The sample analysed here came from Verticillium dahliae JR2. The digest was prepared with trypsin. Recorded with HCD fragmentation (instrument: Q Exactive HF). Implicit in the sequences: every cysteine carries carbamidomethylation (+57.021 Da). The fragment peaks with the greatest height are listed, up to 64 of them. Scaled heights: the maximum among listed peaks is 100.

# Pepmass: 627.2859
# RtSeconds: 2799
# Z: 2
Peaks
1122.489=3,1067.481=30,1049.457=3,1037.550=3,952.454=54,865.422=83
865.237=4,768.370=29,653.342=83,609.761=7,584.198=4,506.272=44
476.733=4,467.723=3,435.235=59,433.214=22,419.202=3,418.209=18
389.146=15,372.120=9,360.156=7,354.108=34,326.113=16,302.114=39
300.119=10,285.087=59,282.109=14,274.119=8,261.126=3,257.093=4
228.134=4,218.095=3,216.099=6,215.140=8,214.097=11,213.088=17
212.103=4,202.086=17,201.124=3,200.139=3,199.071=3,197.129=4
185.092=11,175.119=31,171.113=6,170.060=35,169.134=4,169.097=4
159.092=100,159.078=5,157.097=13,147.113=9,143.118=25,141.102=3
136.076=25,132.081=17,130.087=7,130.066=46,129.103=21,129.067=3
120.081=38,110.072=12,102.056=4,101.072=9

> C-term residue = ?
R (arginine).

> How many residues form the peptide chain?
10 amino acid residues.

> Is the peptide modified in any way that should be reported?
None.

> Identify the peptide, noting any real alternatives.
WDSPDFAPYR
Certainty: 0.99

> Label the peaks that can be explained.
  120.081 imm(F)
  136.076 imm(Y)
  141.102 int. AP-CO
  157.097 int. SP-CO
  159.092 imm(W)
  169.097 int. AP
  175.119 y1
  185.092 int. SP
  213.088 int. PD
  261.126 int. PY
  274.119 a2
  282.109 int. DSP-H2O
  300.119 int. DSP
  302.114 b2
  360.156 int. PDF
  389.146 b3
  418.209 y3-NH3
  433.214 y7++
  435.235 y3
  467.723 y8-H2O++
  476.733 y8++
  506.272 y4
  653.342 y5
  768.370 y6
  865.422 y7
  952.454 y8
  1067.481 y9

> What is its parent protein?
Enolase-phosphatase E1 (UTR4, A0A366PR05), residues 53 to 62 (not unique: other genes encoding it, 1).